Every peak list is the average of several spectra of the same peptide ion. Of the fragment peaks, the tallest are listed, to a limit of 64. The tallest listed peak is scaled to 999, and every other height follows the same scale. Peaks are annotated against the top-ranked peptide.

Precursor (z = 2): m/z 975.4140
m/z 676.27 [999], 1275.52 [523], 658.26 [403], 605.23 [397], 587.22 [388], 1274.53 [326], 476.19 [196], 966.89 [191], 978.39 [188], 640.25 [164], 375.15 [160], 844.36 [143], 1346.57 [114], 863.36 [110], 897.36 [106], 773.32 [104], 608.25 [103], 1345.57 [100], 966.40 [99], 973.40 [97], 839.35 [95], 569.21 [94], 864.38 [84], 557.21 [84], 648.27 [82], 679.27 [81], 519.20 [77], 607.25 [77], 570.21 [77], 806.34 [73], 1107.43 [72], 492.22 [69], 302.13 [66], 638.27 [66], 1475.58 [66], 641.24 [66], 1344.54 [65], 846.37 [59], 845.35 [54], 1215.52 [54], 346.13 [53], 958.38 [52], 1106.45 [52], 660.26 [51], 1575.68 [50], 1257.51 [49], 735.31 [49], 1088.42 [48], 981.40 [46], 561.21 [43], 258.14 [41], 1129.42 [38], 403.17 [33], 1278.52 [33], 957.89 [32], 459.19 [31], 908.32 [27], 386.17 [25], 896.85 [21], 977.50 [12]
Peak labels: 492.22: y(4); 607.25: y(5); 735.31: y(6); 806.34: y(7); 863.36: y(8); 1106.45: y(10); 1274.53: y(12); 1345.57: y(13); 1575.68: y(15); 375.15: b(4); 476.19: b(5); 605.23: b(6); 676.27: b(7); 773.32: b(8); 844.36: b(9); 973.40: b(10); 1215.52: b(13); 258.14: y(2)-H2O; 845.35: y(8)-H2O; 1088.42: y(10)-H2O; 1257.51: y(12)-NH3; 587.22: b(6)-H2O; 658.26: b(7)-H2O; 648.27: a(7); 966.40: p-H2O(2+); 966.89: p-NH3(2+); 302.13: internal-TEA; 403.17: internal-TTEA; 1346.57: y(13) 13C
First choice: SADTTEAPAENGAQDSEEK
Match probability: 0.99
Modified residues: none; Theoretical neutral mass: 1948.8134 Da; Explained intensity: 65%; Bonds covered: 12 of 18

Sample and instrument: Sample organism: Zea mays. MS2 fragmentation method: CID.